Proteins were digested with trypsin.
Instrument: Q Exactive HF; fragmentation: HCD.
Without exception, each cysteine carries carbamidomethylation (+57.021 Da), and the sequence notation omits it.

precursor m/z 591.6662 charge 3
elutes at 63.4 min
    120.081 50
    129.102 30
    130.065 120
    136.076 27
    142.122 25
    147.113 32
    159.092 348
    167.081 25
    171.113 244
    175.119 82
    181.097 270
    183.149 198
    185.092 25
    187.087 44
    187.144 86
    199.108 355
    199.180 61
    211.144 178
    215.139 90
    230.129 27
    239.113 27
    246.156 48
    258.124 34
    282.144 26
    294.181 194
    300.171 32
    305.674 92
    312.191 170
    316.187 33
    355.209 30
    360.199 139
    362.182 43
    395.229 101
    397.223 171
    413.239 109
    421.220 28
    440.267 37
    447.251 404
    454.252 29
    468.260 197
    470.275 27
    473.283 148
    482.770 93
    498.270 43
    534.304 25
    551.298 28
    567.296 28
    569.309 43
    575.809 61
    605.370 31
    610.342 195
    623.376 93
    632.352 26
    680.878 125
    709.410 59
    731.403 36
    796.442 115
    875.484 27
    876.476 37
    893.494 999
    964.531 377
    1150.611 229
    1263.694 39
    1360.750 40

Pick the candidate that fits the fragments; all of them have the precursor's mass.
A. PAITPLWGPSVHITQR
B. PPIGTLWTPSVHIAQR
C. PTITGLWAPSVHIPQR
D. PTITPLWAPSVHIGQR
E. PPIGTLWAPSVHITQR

(D)
The counts of b and y ions that match are 1 for A, 2 for B, 7 for C, 23 for D and 1 for E.

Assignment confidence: very strong, 99%
Fragment assignments: [(159.092, "imm W"), (167.081, "PS-H2O internal"), (171.113, "a2"), (175.119, "y1"), (181.097, "b2-H2O"), (183.149, "PL-CO internal"), (185.092, "PS internal"), (187.144, "TI-CO internal"), (199.108, "b2"), (211.144, "PL internal"), (215.139, "TI internal"), (230.129, "WA-CO internal"), (258.124, "WA internal"), (294.181, "b3-H2O"), (300.171, "LW internal"), (305.674, "y5^2"), (312.191, "b3"), (316.187, "TIT internal"), (355.209, "y6^2"), (360.199, "y3"), (395.229, "b4-H2O"), (397.223, "PLW internal"), (413.239, "b4"), (421.220, "PSVH internal"), (447.251, "y8^2"), (468.260, "PLWA internal"), (473.283, "y4"), (482.770, "y9^2"), (498.270, "TPLW internal"), (534.304, "PSVHI internal"), (567.296, "y10-NH3^2"), (575.809, "y10^2"), (605.370, "b6-H2O"), (610.342, "y5"), (623.376, "b6"), (632.352, "y11^2"), (680.878, "y12^2"), (709.410, "y6"), (731.403, "y13^2"), (796.442, "y7"), (875.484, "y8-H2O"), (876.476, "y8-NH3"), (893.494, "y8"), (964.531, "y9"), (1150.611, "y10"), (1263.694, "y11"), (1360.750, "y12")]